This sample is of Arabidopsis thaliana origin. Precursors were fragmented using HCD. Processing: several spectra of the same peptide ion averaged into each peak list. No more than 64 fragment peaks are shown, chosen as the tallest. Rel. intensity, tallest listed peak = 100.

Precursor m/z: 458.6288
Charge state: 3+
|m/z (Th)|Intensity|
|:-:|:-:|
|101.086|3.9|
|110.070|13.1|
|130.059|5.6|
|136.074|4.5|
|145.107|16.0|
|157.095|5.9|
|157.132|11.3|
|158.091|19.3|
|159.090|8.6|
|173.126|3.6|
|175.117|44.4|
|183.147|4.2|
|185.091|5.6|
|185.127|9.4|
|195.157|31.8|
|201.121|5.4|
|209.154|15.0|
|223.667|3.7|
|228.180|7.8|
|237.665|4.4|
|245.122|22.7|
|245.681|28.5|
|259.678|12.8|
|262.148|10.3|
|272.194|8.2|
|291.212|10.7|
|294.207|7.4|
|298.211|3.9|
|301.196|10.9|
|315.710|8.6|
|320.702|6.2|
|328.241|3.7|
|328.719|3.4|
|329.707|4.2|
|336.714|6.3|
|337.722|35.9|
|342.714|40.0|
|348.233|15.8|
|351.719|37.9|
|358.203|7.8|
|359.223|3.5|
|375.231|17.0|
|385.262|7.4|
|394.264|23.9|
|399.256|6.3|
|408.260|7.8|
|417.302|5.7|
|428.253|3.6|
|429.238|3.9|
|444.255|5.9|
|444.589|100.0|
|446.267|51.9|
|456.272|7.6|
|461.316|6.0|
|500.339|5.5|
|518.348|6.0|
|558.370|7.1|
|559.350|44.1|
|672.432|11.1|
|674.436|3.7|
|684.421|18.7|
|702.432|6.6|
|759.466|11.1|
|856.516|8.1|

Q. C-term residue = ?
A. Arginine, i.e. R.

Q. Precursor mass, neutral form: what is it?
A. Subtract 1.00728 from the m/z and multiply the result by 3: 1372.865 Da.

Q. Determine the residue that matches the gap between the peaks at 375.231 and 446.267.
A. The two peaks differ by 71.036; this matches alanine (A), residue mass 71.037.

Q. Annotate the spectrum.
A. 175.117 y1; 262.148 y2; 375.231 y3; 446.267 y4; 559.350 y5; 672.432 y6; 759.466 y7; 856.516 y8; 417.302 b1; 209.154 b1^2; 518.348 b2; 259.678 b2^2; 702.432 b4; 351.719 b4^2; 408.260 b5^2; 158.091 y1-NH3; 245.122 y2-NH3; 358.203 y3-NH3; 428.253 y4-H2O; 429.238 y4-NH3; 684.421 b4-H2O; 342.714 b4-H2O^2; 399.256 b5-H2O^2; 674.436 a4; 157.095 internal PS-CO; 157.132 internal LA-CO; 173.126 internal SI-CO; 185.091 internal PS; 185.127 internal LA; 201.121 internal SI; 298.211 internal ILA; 145.107 whole tag

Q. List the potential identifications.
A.
1) [+144.1021]-K[+144.1021]TPSILALSR	0.99

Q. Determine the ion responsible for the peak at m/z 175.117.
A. m/z 175.117, ion y1, the last residue (R), charge 1+.

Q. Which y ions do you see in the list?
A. y1, y2, y3, y4, y5, y6, y7 and y8.

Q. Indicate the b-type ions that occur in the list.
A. b1, b2, b4 and b5.